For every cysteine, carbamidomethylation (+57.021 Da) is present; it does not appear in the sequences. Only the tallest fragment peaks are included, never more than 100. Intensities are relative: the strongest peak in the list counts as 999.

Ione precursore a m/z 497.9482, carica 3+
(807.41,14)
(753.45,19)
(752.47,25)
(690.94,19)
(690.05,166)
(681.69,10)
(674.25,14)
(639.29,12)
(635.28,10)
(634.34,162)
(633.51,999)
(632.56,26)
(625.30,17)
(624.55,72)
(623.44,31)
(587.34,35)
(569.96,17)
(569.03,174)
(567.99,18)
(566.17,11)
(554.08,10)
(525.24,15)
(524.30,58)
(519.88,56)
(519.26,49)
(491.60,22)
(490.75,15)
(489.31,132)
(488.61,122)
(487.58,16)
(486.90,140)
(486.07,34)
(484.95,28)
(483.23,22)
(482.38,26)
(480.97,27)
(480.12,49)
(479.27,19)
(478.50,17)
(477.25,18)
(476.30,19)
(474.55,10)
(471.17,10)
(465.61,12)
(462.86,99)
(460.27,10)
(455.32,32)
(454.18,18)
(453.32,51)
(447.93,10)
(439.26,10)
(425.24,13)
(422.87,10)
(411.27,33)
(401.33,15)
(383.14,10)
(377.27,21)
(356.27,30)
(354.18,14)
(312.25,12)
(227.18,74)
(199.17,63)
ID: ILEVIENQAAVHR
Certainty: secure, 99%
Modified residues: none
Theoretical neutral mass: 1490.8205 Da
Matched intensity: 53%
Bond coverage: 7 of 12
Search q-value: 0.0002
Observed mass: 1490.823 Da
Residues the ladder does not order: E6-A9, V11-R13
Annotated peaks: a2 = 199.17, b2 = 227.18, b3 = 356.27, y3 = 411.27, b4 = 455.32, y8^2 = 462.86, y4 = 482.38, y9^2 = 519.26, y10^2 = 569.03, y11^2 = 633.51, y12^2 = 690.05

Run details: Derived from Ceratopteris richardii. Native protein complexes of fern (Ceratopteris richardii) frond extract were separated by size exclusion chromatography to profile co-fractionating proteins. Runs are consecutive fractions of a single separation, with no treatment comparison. Experimental condition: run type: fraction series; material: frond extract; extract: native extract, size exclusion chromatography. The digestion used trypsin. Instrument used: Orbitrap Fusion. The fragment scans are low resolution (about ±0.5 m/z).